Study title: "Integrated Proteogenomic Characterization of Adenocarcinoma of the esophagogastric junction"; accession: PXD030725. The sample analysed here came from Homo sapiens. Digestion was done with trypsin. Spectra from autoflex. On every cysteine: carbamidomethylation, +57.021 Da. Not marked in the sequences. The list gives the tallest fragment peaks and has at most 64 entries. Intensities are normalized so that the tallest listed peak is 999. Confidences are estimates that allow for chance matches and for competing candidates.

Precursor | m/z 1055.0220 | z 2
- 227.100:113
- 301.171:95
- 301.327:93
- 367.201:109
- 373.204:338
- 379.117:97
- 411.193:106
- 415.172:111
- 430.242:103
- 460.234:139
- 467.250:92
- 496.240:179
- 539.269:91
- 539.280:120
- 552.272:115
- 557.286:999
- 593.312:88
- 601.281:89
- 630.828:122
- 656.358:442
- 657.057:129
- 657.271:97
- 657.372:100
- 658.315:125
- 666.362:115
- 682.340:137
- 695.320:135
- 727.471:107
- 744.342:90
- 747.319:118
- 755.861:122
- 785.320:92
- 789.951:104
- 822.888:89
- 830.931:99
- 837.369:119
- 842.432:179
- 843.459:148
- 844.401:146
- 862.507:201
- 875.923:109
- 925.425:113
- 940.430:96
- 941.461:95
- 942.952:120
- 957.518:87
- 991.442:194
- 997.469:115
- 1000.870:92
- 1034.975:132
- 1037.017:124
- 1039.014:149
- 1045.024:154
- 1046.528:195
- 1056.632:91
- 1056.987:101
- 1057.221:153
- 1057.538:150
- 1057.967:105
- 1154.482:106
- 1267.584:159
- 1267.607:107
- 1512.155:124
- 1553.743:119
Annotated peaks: {"y3": 373.204, "y4": 460.234, "b4": 467.250, "y5-H2O": 539.280, "y5": 557.286, "y6": 656.358, "y13-NH3^2": 755.861, "b8-NH3": 837.369, "y7": 842.432, "y16^2": 942.952, "b9": 991.442, "b10": 1154.482, "b11": 1267.584}
Assignment: (pyro)-QIIEDQSGHYIWVPSPEK, 90%
PTMs: cyclisation to pyroglutamate on the N-terminus | Chemical formula: C97H141N23O30 | Calculated mass: 2108.0215 Da | Precursor mass error: +3.8 ppm | Intensity explained: 34% | Bond coverage: 9 of 17 | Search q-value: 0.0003 | Protein match: Disks large homolog 3 (DLG3, Q92796) | Species: Homo sapiens | Measured neutral mass: 2108.029 Da | Order not fixed by the main ion series: Q1-I2, I3-E4, D5-H9, P16-K18